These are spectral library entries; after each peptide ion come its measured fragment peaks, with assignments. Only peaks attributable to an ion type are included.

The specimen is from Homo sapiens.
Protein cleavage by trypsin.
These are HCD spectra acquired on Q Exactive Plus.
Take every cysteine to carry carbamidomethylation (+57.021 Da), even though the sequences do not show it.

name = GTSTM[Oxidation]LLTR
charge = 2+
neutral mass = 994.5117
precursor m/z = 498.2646
|Peak m/z|Relative (%)|assignment|
|---|---|---|
|837.448|17|y7|
|773.452|44|y7-CH4SO|
|750.418|17|y6|
|649.372|28|y5|
|585.375|25|y5-CH4SO|
|502.336|48|y4|
|389.251|33|y3|
|276.167|28|y2|
|228.098|15|b3-H2O|
|175.119|100|y1|
|159.077|24|b2|
|158.093|16|y1-NH3|
|141.066|16|b2-H2O|
|131.082|35|a2|
Match confidence: secure, 99%

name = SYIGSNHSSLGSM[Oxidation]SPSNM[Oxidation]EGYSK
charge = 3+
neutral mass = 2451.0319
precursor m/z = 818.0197
|Peak m/z|Relative (%)|assignment|
|---|---|---|
|1172.520|8|b12-H2O|
|1115.464|13|y10|
|1046.488|9|b10|
|1044.933|7|y20 2+|
|1028.436|39|y9|
|933.408|6|b9|
|931.378|17|y8|
|583.273|11|y5|
|514.720|31|y9 2+|
|454.231|16|y4|
|251.102|46|b2|
|234.145|26|y2|
|223.108|100|a2|
|147.112|14|y1|
|136.076|21|Imm-Y|
|129.102|12|y1-H2O|
Match confidence: secure, 99%

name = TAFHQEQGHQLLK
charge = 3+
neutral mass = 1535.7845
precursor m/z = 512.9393
|Peak m/z|Relative (%)|assignment|
|---|---|---|
|695.419|10|y6|
|682.855|9|y11 2+|
|609.822|17|y10 2+ 13C|
|609.324|16|y10 2+|
|582.762|26|b10 2+|
|518.735|13|b9 2+|
|285.135|33|internal FH|
|266.126|12|internal HQ|
|260.197|23|y2|
|257.140|9|internal FH-CO|
|173.092|32|b2|
|155.082|18|b2-H2O|
|147.113|69|y1|
|145.097|71|a2|
|130.086|55|y1-NH3|
|129.103|85|y1-H2O|
|120.081|55|Imm-F|
|110.072|100|Imm-H|
|101.071|31|Imm-Q|
Match confidence: secure, 99%